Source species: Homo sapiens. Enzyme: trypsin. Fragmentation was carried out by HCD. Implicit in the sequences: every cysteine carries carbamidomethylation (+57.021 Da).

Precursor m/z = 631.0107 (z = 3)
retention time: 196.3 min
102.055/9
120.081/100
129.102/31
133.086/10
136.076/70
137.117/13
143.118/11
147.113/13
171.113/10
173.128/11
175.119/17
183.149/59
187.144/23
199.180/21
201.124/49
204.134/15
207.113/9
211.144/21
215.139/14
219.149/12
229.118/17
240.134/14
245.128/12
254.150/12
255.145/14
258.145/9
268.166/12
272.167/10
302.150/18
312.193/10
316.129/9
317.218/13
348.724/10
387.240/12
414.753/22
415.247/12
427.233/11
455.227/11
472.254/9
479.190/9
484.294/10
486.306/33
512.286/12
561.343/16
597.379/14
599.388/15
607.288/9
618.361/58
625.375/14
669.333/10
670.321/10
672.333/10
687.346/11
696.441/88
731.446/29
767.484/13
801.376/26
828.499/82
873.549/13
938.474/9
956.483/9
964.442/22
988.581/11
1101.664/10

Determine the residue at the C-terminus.
K = lysine.

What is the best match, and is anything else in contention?
DIQ(deam)KWEYVPLGPFLGK (prob. 99%)

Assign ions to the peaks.
147.113 (y1), 204.134 (y2), 317.218 (y3), 561.343 (y5), 618.361 (y6), 731.446 (y7), 828.499 (y8), 414.753 (y8++), 229.118 (b2), 672.333 (b5), 801.376 (b6), 964.442 (b7), 129.102 (y1-H2O), 201.124 (a2), 143.118 (int LG-CO), 171.113 (int LG), 183.149 (int PL-CO), 211.144 (int PL), 245.128 (int PF), 258.145 (int Q(deam)K), 268.166 (int PLG), 302.150 (int GPF), 316.129 (int WE), 479.190 (int WEY), 512.286 (int PLGPF), 607.288 (int KWEY), 625.375 (int PLGPFL), 102.055 (immonium E), 120.081 (immonium F), 136.076 (immonium Y)